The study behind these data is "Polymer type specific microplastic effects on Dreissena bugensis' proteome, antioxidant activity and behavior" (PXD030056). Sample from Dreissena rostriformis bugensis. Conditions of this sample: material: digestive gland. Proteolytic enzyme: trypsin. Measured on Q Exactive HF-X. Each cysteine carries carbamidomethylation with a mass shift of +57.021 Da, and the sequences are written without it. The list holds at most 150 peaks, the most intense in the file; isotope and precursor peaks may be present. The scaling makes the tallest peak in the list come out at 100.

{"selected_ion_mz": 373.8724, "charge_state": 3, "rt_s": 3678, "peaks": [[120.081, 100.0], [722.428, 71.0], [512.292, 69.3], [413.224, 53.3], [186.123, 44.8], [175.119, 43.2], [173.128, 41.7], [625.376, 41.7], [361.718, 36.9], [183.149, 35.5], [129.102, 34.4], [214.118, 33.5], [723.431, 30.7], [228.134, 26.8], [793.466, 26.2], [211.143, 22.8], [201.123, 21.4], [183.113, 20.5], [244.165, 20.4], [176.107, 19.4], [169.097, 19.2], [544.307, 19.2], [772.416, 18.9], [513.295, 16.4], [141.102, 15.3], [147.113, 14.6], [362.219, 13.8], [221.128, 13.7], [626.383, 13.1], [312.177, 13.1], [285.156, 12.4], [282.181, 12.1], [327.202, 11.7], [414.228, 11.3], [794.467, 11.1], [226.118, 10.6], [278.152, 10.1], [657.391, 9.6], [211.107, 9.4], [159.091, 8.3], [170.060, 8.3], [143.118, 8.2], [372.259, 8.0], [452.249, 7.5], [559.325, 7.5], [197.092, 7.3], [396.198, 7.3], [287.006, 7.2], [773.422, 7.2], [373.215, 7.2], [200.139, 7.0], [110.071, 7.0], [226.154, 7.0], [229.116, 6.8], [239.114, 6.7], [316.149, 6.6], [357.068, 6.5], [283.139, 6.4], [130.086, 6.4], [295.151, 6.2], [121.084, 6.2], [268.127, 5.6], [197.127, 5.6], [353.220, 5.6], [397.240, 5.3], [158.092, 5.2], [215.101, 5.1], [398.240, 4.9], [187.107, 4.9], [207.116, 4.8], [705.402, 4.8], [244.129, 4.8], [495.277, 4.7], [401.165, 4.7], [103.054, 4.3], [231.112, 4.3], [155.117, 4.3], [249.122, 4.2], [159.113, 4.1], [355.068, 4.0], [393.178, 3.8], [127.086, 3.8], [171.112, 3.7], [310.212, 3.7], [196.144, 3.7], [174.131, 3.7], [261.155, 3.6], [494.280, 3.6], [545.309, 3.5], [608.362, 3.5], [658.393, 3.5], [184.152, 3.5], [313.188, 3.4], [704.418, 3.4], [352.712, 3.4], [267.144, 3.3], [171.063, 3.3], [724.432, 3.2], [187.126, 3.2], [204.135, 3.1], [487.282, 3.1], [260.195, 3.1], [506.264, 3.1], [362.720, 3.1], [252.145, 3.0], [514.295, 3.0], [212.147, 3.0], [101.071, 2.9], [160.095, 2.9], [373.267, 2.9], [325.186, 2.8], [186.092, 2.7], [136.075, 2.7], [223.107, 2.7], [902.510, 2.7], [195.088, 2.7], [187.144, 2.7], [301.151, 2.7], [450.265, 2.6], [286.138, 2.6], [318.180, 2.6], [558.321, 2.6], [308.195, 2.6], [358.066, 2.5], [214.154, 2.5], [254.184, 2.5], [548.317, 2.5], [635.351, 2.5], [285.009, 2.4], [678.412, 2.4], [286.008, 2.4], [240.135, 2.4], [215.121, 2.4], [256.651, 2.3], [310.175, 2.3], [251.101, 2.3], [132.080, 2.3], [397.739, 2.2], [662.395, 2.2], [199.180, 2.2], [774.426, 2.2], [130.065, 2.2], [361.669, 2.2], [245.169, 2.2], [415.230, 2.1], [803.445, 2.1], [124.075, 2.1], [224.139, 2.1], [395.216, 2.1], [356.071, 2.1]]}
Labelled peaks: 147.113 y1 +K, 244.165 y2 +P, 372.259 y3 +K, 487.282 y4 +D, 544.307 y5 +G, 657.391 y6 +L, 772.416 y7 +D, 249.122 b2 +FT, 129.102 y1-18, 130.086 y1-17, 226.154 y2-18, 231.112 b2-18, 221.128 a2, 120.081 immonium F, 121.084 immonium F isotope, 245.169 y2 isotope, 545.309 y5 isotope, 658.393 y6 isotope, 773.422 y7 isotope, 774.426 y7 2nd isotope
Leading candidate: FTVDLGDKPK (prob. 0.99)
PTMs: none | Formula: C51H82N12O16 | Calculated mass: 1118.5972 Da | Share of listed intensity explained: 19% | Protein: GOLD domain-containing protein (DPMN_194095, A0A9D4BDV9) | Position in protein: 23-32
Likely interfering peptide: INVAPLVTHR, 3+, precursor 373.89. Ions: 175.119 y1, 228.134 b2, 312.177 y2, 327.202 b3, 398.240 b4, 413.224 y3, 512.292 y4, 625.376 y5, 722.428 y6, 793.466 y7